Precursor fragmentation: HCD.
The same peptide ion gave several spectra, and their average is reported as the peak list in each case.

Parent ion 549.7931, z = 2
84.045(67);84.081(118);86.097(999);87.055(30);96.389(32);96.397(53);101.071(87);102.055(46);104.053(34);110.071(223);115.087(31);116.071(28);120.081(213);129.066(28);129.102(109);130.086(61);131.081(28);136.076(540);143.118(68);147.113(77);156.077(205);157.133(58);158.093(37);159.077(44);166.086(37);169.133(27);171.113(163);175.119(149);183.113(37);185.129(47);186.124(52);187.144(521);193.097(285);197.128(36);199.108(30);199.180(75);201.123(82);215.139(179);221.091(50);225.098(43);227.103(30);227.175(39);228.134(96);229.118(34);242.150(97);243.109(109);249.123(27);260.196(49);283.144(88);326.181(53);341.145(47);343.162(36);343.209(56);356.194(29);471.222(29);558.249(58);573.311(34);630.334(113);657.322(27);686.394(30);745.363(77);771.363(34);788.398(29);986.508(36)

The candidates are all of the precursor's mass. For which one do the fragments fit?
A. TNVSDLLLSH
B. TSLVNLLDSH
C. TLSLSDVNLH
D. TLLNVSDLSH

D = TLLNVSDLSH.

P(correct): 99%
Annotation: 86.097 (Imm-L/I), 187.144 (a2), 110.071 (Imm-H), 156.077 (y1), 215.139 (b2), 243.109 (y2), 558.249 (y5), 225.098 (y2-H2O), 197.128 (b2-H2O), 771.363 (y7), 87.055 (Imm-N), 356.194 (y3), 471.222 (y4), 657.322 (y6)